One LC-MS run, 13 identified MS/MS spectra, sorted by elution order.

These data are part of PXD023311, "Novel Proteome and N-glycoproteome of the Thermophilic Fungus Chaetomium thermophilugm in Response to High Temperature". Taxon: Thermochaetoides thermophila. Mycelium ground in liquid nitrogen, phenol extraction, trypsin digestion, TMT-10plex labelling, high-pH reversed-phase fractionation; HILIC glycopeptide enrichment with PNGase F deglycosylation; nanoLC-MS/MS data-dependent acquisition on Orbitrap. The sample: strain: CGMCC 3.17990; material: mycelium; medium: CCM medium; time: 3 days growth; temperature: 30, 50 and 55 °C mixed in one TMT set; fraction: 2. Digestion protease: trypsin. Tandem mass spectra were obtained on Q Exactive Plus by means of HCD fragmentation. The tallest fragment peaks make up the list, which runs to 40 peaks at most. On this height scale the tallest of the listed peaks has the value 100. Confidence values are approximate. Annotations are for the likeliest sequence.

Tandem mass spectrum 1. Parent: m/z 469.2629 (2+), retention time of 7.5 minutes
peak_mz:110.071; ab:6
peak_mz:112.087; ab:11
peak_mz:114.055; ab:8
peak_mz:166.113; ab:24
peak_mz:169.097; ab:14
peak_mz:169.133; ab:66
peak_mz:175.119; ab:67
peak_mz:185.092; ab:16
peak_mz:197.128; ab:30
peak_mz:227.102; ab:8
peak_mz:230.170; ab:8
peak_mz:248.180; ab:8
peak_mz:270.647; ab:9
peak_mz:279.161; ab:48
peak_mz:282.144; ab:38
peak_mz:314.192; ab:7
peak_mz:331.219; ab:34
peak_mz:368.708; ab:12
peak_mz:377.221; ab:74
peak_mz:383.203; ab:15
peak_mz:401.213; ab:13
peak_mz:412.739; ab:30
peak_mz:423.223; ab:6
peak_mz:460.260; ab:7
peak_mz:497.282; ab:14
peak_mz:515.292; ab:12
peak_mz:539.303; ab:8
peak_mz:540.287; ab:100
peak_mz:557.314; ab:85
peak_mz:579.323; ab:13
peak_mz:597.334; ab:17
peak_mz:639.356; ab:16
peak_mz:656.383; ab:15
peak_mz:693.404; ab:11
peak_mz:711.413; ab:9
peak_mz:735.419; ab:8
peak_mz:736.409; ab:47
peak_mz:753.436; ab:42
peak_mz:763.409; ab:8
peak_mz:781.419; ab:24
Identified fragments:
  175.119 y(1) +R
  331.219 y(2) +R
  460.260 y(3) +E
  557.314 y(4) +P
  279.161 y(4)++
  656.383 y(5) +V
  753.436 y(6) +P
  377.221 y(6)++
  412.739 y(7)++ +A
  114.055 b(1) +[Acetyl]-A
  185.092 b(2) +A
  282.144 b(3) +P
  763.409 b(7)
  314.192 y(2)-NH3
  539.303 y(4)-H2O
  540.287 y(4)-NH3
  270.647 y(4)-NH3++
  639.356 y(5)-NH3
  735.419 y(6)-H2O
  736.409 y(6)-NH3
  368.708 y(6)-NH3++
  169.097 int AP
  169.133 int PV-CO
  197.128 int PV
  227.102 int PE
  383.203 int PER
  423.223 int PVPE
  579.323 int PVPER
  112.087 immonium R-NH3
Leading candidate: [Acetyl]-AAPVPERR, 99%
PTMs: acetylation on the N-terminus; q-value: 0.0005; Measured neutral mass: 936.511 Da

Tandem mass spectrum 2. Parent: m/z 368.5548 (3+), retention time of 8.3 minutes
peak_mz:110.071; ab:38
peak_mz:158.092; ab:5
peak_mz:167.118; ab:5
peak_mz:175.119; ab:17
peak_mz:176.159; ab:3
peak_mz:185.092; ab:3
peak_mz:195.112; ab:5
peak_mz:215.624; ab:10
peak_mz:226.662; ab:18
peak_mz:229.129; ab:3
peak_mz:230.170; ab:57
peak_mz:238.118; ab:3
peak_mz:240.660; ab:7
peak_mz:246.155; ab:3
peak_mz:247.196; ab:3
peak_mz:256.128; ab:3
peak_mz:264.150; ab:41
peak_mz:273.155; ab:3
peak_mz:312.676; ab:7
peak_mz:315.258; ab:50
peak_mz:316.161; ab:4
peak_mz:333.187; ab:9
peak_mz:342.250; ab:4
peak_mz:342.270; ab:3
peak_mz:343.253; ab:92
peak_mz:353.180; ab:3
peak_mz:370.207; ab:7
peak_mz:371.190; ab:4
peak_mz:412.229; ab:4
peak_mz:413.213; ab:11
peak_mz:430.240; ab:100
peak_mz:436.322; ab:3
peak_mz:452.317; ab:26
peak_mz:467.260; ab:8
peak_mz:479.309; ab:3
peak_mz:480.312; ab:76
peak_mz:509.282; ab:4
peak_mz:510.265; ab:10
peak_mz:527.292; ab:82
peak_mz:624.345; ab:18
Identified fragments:
  175.119 y(1) +R
  246.155 y(2) +A
  333.187 y(3) +S
  430.240 y(4) +P
  215.624 y(4)++
  527.292 y(5) +P
  264.150 y(5)++
  624.345 y(6) +P
  312.676 y(6)++
  343.253 b(1) +[TMT6plex]-I
  480.312 b(2) +H
  240.660 b(2)++
  158.092 y(1)-NH3
  229.129 y(2)-NH3
  316.161 y(3)-NH3
  412.229 y(4)-H2O
  413.213 y(4)-NH3
  509.282 y(5)-H2O
  510.265 y(5)-NH3
  315.258 a(1)
  452.317 a(2)
  167.118 int PP-CO
  185.092 int PS
  195.112 int PP
  238.118 int PSA-H2O
  256.128 int PSA
  353.180 int PPSA
  110.071 immonium H
  230.170 tag ion
Leading candidate: [TMT6plex]-IHPPPSAR, 99%
PTMs: a TMT 6/10/11-plex tag on the N-terminus; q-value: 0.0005; Measured neutral mass: 1102.643 Da

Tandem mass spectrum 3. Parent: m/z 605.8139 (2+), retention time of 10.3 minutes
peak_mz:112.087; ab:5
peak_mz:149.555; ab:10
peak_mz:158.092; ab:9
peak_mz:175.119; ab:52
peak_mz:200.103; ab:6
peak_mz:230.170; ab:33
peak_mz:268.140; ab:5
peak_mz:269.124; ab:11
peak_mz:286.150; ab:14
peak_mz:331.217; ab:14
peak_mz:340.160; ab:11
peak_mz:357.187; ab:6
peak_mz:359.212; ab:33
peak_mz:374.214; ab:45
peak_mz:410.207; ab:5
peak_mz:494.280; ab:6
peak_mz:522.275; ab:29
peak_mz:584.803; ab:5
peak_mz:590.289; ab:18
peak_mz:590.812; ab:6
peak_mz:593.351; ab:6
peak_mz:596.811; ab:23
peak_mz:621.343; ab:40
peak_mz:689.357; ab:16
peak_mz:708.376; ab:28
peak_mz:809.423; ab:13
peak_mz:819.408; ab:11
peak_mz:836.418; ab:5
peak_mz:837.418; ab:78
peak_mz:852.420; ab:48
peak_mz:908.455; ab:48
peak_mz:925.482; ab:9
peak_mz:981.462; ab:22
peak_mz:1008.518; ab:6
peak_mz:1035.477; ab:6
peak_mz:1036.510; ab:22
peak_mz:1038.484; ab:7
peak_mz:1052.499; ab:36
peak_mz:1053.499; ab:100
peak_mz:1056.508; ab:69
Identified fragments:
  175.119 y(1) +R
  374.214 y(3) +AQ
  590.289 y(5) +SE
  689.357 y(6) +V
  852.420 y(7) +Y
  359.212 b(1) +[TMT6plex]-E
  522.275 b(2) +Y
  621.343 b(3) +V
  708.376 b(4) +S
  837.418 b(5) +E
  908.455 b(6) +A
  1036.510 b(7) +Q
  158.092 y(1)-NH3
  286.150 y(2)-NH3
  357.187 y(3)-NH3
  819.408 b(5)-H2O
  331.217 a(1)
  494.280 a(2)
  593.351 a(3)
  809.423 a(5)
  1008.518 a(7)
  596.811 p-H2O++
  200.103 int AQ
  112.087 immonium R-NH3
  230.170 tag ion
Leading candidate: [TMT6plex]-EYVSEAQR, 99%
PTMs: a TMT 6/10/11-plex tag on the N-terminus; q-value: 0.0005; Measured neutral mass: 1209.613 Da

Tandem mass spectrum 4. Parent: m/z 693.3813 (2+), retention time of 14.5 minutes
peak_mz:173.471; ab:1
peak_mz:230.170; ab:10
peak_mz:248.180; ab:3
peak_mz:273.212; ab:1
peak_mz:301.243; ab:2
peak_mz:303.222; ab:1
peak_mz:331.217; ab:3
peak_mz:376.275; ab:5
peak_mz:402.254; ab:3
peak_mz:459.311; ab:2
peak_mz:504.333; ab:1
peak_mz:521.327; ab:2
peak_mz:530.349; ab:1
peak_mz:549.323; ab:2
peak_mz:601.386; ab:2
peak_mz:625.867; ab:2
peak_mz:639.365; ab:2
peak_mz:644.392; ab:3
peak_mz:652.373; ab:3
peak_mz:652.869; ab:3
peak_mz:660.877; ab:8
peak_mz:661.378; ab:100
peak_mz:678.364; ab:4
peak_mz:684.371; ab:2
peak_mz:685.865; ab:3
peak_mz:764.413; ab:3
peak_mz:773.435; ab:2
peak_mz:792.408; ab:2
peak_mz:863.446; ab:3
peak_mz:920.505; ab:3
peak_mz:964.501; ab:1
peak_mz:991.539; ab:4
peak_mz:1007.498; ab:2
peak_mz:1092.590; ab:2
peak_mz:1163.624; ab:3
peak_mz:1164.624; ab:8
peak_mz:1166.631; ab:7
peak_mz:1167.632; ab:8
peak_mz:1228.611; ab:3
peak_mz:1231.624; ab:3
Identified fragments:
  376.275 y(1) +K[TMT6plex]
  331.217 b(1) +[TMT6plex]-T
  402.254 b(2) +A
  549.323 b(3) +F
  678.364 b(4) +E
  792.408 b(5) +N
  863.446 b(6) +A
  459.311 y(2)-CH4SO
  530.349 y(3)-CH4SO
  644.392 y(4)-CH4SO
  773.435 y(5)-CH4SO
  920.505 y(6)-CH4SO
  991.539 y(7)-CH4SO
  303.222 a(1)
  521.327 a(3)
  764.413 a(5)
  661.378 p-CH4SO++
  684.371 p-H2O++
  230.170 tag ion
Leading candidate: [TMT6plex]-TAFENAM[Oxidation]K[TMT6plex], 90%
PTMs: a TMT 6/10/11-plex tag on the N-terminus, oxidation on M7 and a TMT 6/10/11-plex tag on K8; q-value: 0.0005; Measured neutral mass: 1384.748 Da

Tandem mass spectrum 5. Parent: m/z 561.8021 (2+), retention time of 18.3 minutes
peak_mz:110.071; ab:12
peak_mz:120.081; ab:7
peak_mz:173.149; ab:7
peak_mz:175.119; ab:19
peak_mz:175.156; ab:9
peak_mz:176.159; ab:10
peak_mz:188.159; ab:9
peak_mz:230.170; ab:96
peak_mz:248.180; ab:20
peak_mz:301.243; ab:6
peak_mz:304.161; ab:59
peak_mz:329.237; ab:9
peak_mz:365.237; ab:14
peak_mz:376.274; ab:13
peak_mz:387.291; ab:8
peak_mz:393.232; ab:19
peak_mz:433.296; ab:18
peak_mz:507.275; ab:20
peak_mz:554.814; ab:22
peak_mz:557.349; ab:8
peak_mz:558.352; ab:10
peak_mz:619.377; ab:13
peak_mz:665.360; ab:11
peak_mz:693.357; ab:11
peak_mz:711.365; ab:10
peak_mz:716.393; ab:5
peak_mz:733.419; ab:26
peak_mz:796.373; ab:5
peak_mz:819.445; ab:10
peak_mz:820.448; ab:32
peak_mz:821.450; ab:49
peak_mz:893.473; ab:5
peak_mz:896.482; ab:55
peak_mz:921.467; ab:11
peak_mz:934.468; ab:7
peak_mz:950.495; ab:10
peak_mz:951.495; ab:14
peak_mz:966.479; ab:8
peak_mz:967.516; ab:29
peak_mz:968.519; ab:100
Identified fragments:
  175.119 y(1) +R
  304.161 y(2) +E
  329.237 b(1) +[TMT6plex]-V
  557.349 b(3) +VE
  819.445 b(5) +FD
  301.243 a(1)
  120.081 immonium F
  230.170 tag ion
Leading candidate: [TMT6plex]-VVEFDER, 90%
PTMs: a TMT 6/10/11-plex tag on the N-terminus; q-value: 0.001; Measured neutral mass: 1121.590 Da

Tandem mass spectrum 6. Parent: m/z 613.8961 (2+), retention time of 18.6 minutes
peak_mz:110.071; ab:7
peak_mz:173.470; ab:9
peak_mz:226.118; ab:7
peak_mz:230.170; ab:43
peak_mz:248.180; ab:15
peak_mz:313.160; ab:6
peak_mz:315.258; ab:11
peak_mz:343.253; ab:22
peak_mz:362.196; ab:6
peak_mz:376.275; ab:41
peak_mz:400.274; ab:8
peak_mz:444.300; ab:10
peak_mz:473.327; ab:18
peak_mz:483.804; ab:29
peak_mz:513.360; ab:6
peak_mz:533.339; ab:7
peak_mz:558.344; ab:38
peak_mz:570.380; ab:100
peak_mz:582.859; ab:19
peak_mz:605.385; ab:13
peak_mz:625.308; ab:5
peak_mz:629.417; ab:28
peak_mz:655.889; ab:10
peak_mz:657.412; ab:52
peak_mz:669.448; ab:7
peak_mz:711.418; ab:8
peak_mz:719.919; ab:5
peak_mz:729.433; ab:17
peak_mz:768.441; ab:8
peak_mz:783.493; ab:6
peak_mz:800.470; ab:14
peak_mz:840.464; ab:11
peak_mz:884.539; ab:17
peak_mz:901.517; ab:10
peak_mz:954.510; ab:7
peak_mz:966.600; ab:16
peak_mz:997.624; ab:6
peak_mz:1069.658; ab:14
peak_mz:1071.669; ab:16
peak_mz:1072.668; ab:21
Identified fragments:
  376.275 y(1) +K[TMT6plex]
  473.327 y(2) +P
  570.380 y(3) +P
  669.448 y(4) +V
  783.493 y(5) +N
  884.539 y(6) +T
  343.253 b(1) +[TMT6plex]-L
  444.300 b(2) +T
  558.344 b(3) +N
  657.412 b(4) +V
  315.258 a(1)
  629.417 a(4)
  605.385 p-NH3++
  230.170 tag ion
Leading candidate: [TMT6plex]-LTNVPPK[TMT6plex], 99%
PTMs: a TMT 6/10/11-plex tag on the N-terminus and a TMT 6/10/11-plex tag on K7; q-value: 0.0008; Measured neutral mass: 1225.778 Da

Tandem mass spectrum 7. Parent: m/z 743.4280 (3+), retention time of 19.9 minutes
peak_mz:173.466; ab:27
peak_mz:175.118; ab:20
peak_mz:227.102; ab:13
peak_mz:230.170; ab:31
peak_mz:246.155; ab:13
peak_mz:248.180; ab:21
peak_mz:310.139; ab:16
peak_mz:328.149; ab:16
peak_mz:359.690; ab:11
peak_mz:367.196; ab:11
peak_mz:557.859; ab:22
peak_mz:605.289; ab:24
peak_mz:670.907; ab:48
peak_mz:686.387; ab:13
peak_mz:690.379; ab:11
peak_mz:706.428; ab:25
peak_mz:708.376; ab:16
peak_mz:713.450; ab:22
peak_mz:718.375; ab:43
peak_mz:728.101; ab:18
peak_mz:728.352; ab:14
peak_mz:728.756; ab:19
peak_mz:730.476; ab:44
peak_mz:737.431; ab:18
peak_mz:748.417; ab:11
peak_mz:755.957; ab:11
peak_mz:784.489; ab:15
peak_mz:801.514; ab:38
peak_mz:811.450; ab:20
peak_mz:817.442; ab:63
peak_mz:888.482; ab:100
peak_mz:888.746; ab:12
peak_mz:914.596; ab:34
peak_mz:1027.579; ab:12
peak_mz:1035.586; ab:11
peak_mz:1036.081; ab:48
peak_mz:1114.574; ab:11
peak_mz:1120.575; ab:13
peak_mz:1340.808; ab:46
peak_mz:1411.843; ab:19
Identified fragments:
  175.118 y(1) +R
  730.476 y(4) +PTK[TMT6plex]
  801.514 y(5) +A
  914.596 y(6) +I
  557.859 y(8)++ +TV
  1340.808 y(10) +PE
  670.907 y(10)++
  1411.843 y(11) +A
  706.428 y(11)++
  755.957 y(12)++ +V
  605.289 b(3) +[TMT6plex]-TNC[Carbamidomethyl]
  718.375 b(4) +L
  817.442 b(5) +V
  888.482 b(6) +A
  1114.574 b(8) +PE
  1027.579 b(15)++
  713.450 y(4)-NH3
  784.489 y(5)-NH3
  690.379 a(4)
  737.431 p-H2O+++
  227.102 int PE
  310.139 int PET-H2O
  328.149 int PET
  230.170 tag ion
Leading candidate: [TMT6plex]-TNC[Carbamidomethyl]LVAPETVIAPTK[TMT6plex]R, 99%
PTMs: a TMT 6/10/11-plex tag on the N-terminus, carbamidomethylation on C3 and a TMT 6/10/11-plex tag on K15; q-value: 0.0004; Measured neutral mass: 2227.262 Da

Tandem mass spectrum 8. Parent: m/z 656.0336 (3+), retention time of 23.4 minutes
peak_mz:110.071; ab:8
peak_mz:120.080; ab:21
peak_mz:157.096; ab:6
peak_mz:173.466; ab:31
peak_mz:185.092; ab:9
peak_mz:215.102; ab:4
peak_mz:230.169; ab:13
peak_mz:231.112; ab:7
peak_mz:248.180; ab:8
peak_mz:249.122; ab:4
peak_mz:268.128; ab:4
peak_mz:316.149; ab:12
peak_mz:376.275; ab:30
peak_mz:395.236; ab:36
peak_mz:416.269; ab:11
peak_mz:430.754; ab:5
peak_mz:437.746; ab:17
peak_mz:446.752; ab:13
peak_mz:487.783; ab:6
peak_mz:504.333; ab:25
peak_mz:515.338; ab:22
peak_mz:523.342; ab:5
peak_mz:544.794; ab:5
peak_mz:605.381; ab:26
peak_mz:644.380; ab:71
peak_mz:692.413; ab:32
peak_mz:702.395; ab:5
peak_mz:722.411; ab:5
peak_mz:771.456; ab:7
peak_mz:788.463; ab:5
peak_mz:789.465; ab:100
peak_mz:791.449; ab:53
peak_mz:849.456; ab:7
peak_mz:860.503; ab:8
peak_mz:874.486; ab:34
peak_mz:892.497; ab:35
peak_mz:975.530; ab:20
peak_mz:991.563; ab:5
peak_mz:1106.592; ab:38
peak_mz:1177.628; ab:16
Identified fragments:
  376.275 y(1) +K[TMT6plex]
  504.333 y(2) +Q
  605.381 y(3) +T
  692.413 y(4) +S
  789.465 y(5) +P
  395.236 y(5)++
  860.503 y(6) +A
  430.754 y(6)++
  975.530 y(7) +D
  416.269 b(2) +[TMT6plex]-SV
  515.338 b(3) +V
  644.380 b(4) +E
  791.449 b(5) +F
  892.497 b(6) +T
  991.563 b(7) +V
  1106.592 b(8) +D
  1177.628 b(9) +A
  771.456 y(5)-H2O
  874.486 b(6)-H2O
  157.096 int PS-CO
  185.092 int PS
  215.102 int VD
  231.112 int FT-H2O
  249.122 int FT
  316.149 int TVD
  120.080 immonium F
  230.169 tag ion
Leading candidate: [TMT6plex]-SVVEFTVDAPSTQK[TMT6plex], 99%
PTMs: a TMT 6/10/11-plex tag on the N-terminus and a TMT 6/10/11-plex tag on K14; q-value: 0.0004; Measured neutral mass: 1965.079 Da

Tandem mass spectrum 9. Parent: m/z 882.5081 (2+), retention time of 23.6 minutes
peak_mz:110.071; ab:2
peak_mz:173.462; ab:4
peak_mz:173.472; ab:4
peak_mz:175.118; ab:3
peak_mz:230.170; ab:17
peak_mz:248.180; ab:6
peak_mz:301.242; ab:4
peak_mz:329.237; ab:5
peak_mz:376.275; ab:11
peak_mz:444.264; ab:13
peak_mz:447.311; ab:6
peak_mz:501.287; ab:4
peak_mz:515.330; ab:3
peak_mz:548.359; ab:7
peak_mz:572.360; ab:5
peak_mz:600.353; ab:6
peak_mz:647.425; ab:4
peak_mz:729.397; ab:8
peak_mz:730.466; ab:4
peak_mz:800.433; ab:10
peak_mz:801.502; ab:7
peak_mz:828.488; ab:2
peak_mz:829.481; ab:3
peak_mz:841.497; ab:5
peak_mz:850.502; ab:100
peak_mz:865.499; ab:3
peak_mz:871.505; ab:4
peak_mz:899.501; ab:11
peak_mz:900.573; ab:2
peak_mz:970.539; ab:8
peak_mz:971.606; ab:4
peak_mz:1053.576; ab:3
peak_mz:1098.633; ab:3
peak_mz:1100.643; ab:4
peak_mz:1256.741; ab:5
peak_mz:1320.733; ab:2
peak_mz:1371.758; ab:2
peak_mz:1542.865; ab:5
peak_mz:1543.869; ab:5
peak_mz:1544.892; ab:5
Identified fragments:
  376.275 y(1) +K[TMT6plex]
  447.311 y(2) +A
  548.359 y(3) +T
  647.425 y(4) +V
  865.499 y(6) +AM[Oxidation]
  1320.733 y(11)
  329.237 b(1) +[TMT6plex]-V
  444.264 b(2) +D
  501.287 b(3) +G
  600.353 b(4) +V
  729.397 b(5) +E
  800.433 b(6) +A
  899.501 b(7) +V
  970.539 b(8) +A
  730.466 y(5)-CH4SO
  801.502 y(6)-CH4SO
  900.573 y(7)-CH4SO
  971.606 y(8)-CH4SO
  1100.643 y(9)-CH4SO
  1256.741 y(11)-CH4SO
  1371.758 y(12)-CH4SO
  1053.576 b(9)-CH4SO
  301.242 a(1)
  572.360 a(4)
  871.505 a(7)
  850.502 p-CH4SO++
  230.170 tag ion
Leading candidate: [TMT6plex]-VDGVEAVAM[Oxidation]VTAK[TMT6plex], 90%
PTMs: a TMT 6/10/11-plex tag on the N-terminus, oxidation on M9 and a TMT 6/10/11-plex tag on K13; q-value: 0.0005; Measured neutral mass: 1763.002 Da

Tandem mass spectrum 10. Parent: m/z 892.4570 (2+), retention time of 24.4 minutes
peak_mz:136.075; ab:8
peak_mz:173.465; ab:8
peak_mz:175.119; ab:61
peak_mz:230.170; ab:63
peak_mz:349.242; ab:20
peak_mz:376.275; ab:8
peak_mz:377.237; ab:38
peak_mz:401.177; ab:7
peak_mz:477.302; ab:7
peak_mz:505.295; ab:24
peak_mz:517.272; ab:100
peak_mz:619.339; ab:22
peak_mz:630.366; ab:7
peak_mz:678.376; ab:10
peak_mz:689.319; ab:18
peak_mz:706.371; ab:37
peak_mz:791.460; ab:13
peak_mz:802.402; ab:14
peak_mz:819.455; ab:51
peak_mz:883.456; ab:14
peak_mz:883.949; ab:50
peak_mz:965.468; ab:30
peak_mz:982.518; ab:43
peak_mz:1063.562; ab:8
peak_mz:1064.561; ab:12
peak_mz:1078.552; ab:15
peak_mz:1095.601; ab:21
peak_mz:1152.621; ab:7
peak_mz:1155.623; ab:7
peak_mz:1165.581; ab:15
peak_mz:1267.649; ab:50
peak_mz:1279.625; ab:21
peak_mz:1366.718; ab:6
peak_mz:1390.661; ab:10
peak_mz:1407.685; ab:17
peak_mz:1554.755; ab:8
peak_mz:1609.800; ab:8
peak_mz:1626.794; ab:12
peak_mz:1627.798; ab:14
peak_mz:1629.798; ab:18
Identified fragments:
  175.119 y(1) +R
  517.272 y(4) +VQD
  689.319 y(6) +GD
  802.402 y(7) +L
  965.468 y(8) +Y
  1078.552 y(9) +I
  1165.581 y(10) +S
  1279.625 y(11) +N
  1407.685 y(12) +Q
  377.237 b(1) +[TMT6plex]-F
  505.295 b(2) +Q
  619.339 b(3) +N
  706.371 b(4) +S
  819.455 b(5) +I
  982.518 b(6) +Y
  1095.601 b(7) +L
  1152.621 b(8) +G
  1267.649 b(9) +D
  1366.718 b(10) +V
  1609.800 b(12) +QD
  401.177 y(3)-NH3
  1390.661 y(12)-NH3
  349.242 a(1)
  477.302 a(2)
  678.376 a(4)
  791.460 a(5)
  883.456 p-H2O++
  883.949 p-NH3++
  136.075 immonium Y
  230.170 tag ion
Leading candidate: [TMT6plex]-FQNSIYLGDVQDR, 99%
PTMs: a TMT 6/10/11-plex tag on the N-terminus; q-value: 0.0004; Measured neutral mass: 1782.899 Da

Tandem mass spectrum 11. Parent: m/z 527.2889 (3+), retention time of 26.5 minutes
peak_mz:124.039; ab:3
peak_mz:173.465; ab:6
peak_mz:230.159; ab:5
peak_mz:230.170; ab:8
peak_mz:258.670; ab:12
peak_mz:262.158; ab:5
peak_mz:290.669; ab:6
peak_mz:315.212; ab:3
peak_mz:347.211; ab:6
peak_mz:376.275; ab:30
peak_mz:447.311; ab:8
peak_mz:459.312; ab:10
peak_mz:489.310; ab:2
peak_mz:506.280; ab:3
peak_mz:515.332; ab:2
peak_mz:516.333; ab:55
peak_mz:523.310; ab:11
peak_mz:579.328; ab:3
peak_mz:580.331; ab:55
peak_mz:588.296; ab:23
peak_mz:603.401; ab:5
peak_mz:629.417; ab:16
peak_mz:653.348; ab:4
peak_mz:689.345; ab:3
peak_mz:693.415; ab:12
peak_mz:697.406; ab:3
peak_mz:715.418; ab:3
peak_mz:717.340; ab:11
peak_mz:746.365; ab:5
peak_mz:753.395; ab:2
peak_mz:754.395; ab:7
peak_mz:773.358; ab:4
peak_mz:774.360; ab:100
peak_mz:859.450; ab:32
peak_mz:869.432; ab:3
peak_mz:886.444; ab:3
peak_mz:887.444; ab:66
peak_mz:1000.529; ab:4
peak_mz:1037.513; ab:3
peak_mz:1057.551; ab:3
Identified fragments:
  376.275 y(1) +K[TMT6plex]
  523.310 y(2) +M[Oxidation]
  262.158 y(2)++
  580.331 y(3) +G
  290.669 y(3)++
  693.415 y(4) +L
  347.211 y(4)++
  588.296 b(3) +[TMT6plex]-GWD
  717.340 b(4) +E
  774.360 b(5) +G
  887.444 b(6) +L
  1000.529 b(7) +L
  1057.551 b(8) +G
  459.312 y(2)-CH4SO
  506.280 y(2)-NH3
  230.159 y(2)-CH4SO++
  516.333 y(3)-CH4SO
  258.670 y(3)-CH4SO++
  629.417 y(4)-CH4SO
  315.212 y(4)-CH4SO++
  869.432 b(6)-H2O
  689.345 a(4)
  746.365 a(5)
  859.450 a(6)
  230.170 tag ion
Leading candidate: [TMT6plex]-GWDEGLLGM[Oxidation]K[TMT6plex], 99%
PTMs: a TMT 6/10/11-plex tag on the N-terminus, oxidation on M9 and a TMT 6/10/11-plex tag on K10; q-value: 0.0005; Measured neutral mass: 1578.845 Da

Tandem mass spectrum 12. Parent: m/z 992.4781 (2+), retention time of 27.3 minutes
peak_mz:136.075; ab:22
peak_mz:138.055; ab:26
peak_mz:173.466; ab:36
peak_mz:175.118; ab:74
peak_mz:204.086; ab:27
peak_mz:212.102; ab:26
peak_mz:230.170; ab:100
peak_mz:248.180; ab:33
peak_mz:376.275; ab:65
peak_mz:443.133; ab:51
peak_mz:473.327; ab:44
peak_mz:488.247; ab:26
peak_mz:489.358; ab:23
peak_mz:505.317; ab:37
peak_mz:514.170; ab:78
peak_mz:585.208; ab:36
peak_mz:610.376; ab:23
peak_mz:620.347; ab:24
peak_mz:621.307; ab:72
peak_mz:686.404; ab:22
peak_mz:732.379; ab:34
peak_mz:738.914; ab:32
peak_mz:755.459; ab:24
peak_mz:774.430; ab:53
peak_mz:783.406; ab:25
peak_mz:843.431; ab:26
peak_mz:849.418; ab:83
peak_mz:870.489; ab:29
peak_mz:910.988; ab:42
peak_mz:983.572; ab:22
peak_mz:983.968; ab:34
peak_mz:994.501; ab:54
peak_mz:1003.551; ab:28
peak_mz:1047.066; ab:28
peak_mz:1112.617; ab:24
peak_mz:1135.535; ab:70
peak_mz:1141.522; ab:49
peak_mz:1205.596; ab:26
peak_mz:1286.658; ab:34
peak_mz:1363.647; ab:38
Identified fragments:
  175.118 y(1) +R
  488.247 y(4) +PTD
  843.431 y(7) +LQN
  1135.535 y(9) +YE
  1363.647 y(11) +LD
  621.307 b(3) +[TMT6plex]-FED
  849.418 b(5) +LD
  1141.522 b(7) +YE
  983.968 p-NH3++
  136.075 immonium Y
  230.170 tag ion
Leading candidate: [TMT6plex]-FEDLDYELQNPTDR, 90%
PTMs: a TMT 6/10/11-plex tag on the N-terminus; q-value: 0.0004; Measured neutral mass: 1982.942 Da

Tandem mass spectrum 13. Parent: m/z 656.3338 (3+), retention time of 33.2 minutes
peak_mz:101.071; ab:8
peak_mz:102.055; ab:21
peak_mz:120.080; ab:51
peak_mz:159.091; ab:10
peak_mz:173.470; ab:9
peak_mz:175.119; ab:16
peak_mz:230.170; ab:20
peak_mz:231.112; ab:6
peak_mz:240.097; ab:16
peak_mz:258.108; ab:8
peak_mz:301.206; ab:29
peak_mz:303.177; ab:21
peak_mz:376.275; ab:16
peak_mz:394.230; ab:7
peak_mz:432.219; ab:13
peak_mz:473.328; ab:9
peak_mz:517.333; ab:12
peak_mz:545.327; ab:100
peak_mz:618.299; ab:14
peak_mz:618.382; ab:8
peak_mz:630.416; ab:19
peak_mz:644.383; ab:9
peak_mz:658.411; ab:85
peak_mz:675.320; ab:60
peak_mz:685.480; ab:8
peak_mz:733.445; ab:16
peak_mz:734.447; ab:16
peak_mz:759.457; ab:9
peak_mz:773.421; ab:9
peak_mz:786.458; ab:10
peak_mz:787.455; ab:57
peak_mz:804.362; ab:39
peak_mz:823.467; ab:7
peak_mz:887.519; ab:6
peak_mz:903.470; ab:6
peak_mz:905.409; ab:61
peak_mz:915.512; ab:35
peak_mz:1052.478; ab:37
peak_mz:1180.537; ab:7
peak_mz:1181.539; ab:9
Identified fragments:
  175.119 y(1) +R
  303.177 y(2) +Q
  432.219 y(3) +E
  618.299 y(4) +W
  675.320 y(5) +G
  804.362 y(6) +E
  905.409 y(7) +T
  1052.478 y(8) +F
  1180.537 y(9) +Q
  301.206 b(1) +[TMT6plex]-A
  545.327 b(3) +PF
  658.411 b(4) +I
  787.455 b(5) +E
  915.512 b(6) +Q
  517.333 a(3)
  630.416 a(4)
  759.457 a(5)
  887.519 a(6)
  240.097 int EQ-H2O
  258.108 int EQ
  101.071 immonium Q
  102.055 immonium E
  120.080 immonium F
  159.091 immonium W
  230.170 tag ion
  1181.539 y(9) isotope
Leading candidate: [TMT6plex]-APFIEQFTEGWEQR, 99%
PTMs: a TMT 6/10/11-plex tag on the N-terminus; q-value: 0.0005; Measured neutral mass: 1965.980 Da